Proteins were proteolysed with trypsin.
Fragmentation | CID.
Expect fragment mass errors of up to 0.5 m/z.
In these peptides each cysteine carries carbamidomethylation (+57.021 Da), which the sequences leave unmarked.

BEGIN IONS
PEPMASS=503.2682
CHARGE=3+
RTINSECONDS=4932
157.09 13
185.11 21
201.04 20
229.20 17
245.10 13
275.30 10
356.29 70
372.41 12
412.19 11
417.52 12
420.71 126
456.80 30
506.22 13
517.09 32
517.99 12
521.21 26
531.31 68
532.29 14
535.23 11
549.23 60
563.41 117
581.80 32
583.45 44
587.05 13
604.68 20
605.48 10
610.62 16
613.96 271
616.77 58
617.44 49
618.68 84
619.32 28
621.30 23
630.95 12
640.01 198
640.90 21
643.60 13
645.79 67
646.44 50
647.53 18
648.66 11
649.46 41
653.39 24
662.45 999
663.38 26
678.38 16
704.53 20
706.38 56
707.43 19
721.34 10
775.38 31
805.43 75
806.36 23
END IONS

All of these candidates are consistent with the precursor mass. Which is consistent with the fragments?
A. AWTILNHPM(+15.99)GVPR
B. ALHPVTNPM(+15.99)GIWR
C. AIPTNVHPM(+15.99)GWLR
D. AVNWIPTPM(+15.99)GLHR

It is C, AIPTNVHPM(+15.99)GWLR.

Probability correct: 99%
Fragment assignments:
531.31,y4
775.38,y6
456.80,y7++
563.41,y9++
613.96,y10++
662.45,y11++
185.11,b2
532.29,y4 isotope